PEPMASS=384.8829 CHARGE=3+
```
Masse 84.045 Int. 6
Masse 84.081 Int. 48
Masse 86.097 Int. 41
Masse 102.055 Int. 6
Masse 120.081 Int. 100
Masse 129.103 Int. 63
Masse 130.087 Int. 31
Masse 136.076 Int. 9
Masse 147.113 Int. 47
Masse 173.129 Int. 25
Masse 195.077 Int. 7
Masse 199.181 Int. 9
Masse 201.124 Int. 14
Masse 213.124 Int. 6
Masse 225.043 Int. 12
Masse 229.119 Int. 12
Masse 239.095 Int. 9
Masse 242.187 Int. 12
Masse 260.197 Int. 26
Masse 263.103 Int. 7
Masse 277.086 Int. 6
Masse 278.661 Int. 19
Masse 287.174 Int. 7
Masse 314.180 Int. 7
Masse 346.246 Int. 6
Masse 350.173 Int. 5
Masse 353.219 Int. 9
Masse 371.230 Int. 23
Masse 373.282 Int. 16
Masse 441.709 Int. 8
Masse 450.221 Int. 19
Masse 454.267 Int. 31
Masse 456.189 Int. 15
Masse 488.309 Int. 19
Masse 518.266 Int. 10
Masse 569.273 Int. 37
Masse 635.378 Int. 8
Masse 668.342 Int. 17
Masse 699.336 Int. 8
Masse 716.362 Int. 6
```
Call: KLEM(ox)FDLLK [99%]
Formula: C53H89N11O15S
Monoisotopic mass: 1151.6260 Da
Precursor error: +0.7 ppm
Order not fixed by the main ion series: K1-L2
Peaks accounted for:
```
Masse 84.045 Int. 6 "imm(E-H2O)"
Masse 84.081 Int. 48 "imm(K-NH3)"
Masse 86.097 Int. 41 "imm(L/I)"
Masse 102.055 Int. 6 "imm(E)"
Masse 120.081 Int. 100 "imm(F)"
Masse 129.103 Int. 63 "y1-H2O+"
Masse 130.087 Int. 31 "y1-NH3+"
Masse 136.076 Int. 9 "n/a"
Masse 147.113 Int. 47 "y1+"
Masse 173.129 Int. 25 "n/a"
Masse 195.077 Int. 7 "n/a"
Masse 199.181 Int. 9 "n/a"
Masse 201.124 Int. 14 "int(DL-CO)"
Masse 213.124 Int. 6 "n/a"
Masse 225.043 Int. 12 "n/a"
Masse 229.119 Int. 12 "int(DL)"
Masse 239.095 Int. 9 "n/a"
Masse 242.187 Int. 12 "b2+"
Masse 260.197 Int. 26 "y2+"
Masse 263.103 Int. 7 "int(FD)"
Masse 277.086 Int. 6 "int(EM(ox))"
Masse 278.661 Int. 19 "n/a"
Masse 287.174 Int. 7 "n/a"
Masse 314.180 Int. 7 "n/a"
Masse 346.246 Int. 6 "n/a"
Masse 350.173 Int. 5 "n/a"
Masse 353.219 Int. 9 "b3-H2O+"
Masse 371.230 Int. 23 "b3+"
Masse 373.282 Int. 16 "y3+"
Masse 441.709 Int. 8 "n/a"
Masse 450.221 Int. 19 "n/a"
Masse 454.267 Int. 31 "b4-CH4SO+"
Masse 456.189 Int. 15 "n/a"
Masse 488.309 Int. 19 "y4+"
Masse 518.266 Int. 10 "b4+"
Masse 569.273 Int. 37 "n/a"
Masse 635.378 Int. 8 "y5+"
Masse 668.342 Int. 17 "n/a"
Masse 699.336 Int. 8 "n/a"
Masse 716.362 Int. 6 "b6-CH4SO+"
```

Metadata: The biological material was derived from Borreliella burgdorferi. Experimental condition: run type: fraction series; strain: B31-5A4; extract: total proteome, high pH reversed-phase fractionation; fraction: fraction 9.